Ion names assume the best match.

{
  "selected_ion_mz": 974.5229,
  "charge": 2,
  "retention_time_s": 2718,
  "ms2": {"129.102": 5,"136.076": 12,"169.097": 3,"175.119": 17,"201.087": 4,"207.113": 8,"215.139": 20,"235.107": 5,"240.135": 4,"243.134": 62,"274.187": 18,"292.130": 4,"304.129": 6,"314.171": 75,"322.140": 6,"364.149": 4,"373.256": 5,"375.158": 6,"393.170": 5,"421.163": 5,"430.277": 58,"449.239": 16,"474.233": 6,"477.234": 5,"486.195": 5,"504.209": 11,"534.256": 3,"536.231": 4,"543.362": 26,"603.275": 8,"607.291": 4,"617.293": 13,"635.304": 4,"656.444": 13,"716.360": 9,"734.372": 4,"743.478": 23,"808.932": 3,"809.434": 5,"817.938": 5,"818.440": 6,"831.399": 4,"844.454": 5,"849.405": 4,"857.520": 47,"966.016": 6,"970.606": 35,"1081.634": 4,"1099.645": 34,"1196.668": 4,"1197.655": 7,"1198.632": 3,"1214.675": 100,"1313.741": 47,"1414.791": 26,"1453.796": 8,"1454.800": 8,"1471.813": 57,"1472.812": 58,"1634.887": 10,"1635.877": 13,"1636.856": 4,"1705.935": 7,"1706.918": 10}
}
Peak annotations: y1 +R (175.119), y2 +V (274.187), y3 +V (373.256), y4 +G (430.277), y5 +I (543.362), y6 +L (656.444), y7 +S (743.478), y8 +N (857.520), y9 +L (970.606), y10 +E (1099.645), y11 +D (1214.675), y12 +V (1313.741), y13 +T (1414.791), y14 +G (1471.813), y15 +Y (1634.887), y15^2 (817.938), b2 +IE (243.134), b3 +A (314.171), b4 +Y (477.234), b5 +G (534.256), b6 +T (635.304), b7 +V (734.372), b8 +D (849.405), y10-H2O (1081.634), y11-H2O (1196.668), y11-NH3 (1197.655), y14-H2O (1453.796), y15-H2O^2 (808.932), y15-NH3^2 (809.434), y16-H2O^2 (844.454), b6-H2O (617.293), b7-H2O (716.360), a2 (215.139), a4 (449.239), precursor-NH3^2 (966.016), internal EA (201.087), internal AY-CO (207.113), internal AY (235.107), internal AYG (292.130), internal YGT-H2O (304.129), internal YGT (322.140), internal EAY (364.149), Imm-Y (136.076), y15^2 iso1 (818.440), y14-H2O iso1 (1454.800), y14 iso1 (1472.812), y15 iso1 (1635.877)
Candidates:
* IEAYGTVDELNSLIGVVR (99%)
Molecular formula: C86H142N22O29
Calculated monoisotopic mass: 1947.0313 Da
Mass error: -0.0 ppm
Explained intensity: 91%
Bond coverage: 16 of 17
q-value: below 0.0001
Taxon: Akkermansia muciniphila

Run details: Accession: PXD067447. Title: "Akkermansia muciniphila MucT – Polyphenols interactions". The sample originates from Akkermansia muciniphila ATCC BAA-835. Experimental condition: strain: MucT (ATCC BAA-835); material: cells; medium: basal medium; treatment: vehicle control; time: 21 h. Enzyme: trypsin. The peptide ions were fragmented by HCD; the mass spectrometer was Orbitrap Exploris 480.